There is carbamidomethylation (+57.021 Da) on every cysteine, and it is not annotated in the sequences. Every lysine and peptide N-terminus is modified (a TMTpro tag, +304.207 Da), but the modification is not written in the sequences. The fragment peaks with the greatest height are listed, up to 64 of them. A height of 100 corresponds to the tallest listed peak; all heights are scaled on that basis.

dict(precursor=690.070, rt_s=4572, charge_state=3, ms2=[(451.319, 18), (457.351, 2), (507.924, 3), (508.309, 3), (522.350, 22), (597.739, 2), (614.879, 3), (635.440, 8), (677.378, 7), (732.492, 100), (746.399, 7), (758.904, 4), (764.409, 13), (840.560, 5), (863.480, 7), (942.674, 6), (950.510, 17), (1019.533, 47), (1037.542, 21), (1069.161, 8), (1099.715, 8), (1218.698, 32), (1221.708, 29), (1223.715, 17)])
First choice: SGLDSVSSWLPLAK
Est. probability: 0.99
Other possibilities: n/a
Molecular formula: C82[13C]14H156N18[15N]4O27
Calculated mass: 2067.1861 Da
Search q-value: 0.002
Source protein: Alpha- and gamma-adaptin-binding protein p34 (AAGAB, Q6PD74)
Protein positions: 90-103
Species: Homo sapiens
What each peak is: 451.319: y1; 635.440: y3; 732.492: y4; 677.378: b4; 764.409: b5; 863.480: b6; 950.510: b7; 1037.542: b8; 746.399: b5-18; 1019.533: b8-18

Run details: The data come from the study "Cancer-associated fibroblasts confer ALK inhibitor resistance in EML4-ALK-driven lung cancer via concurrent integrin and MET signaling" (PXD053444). The biological material was derived from Homo sapiens. Digestion of the proteins employed trypsin. Run on Q Exactive.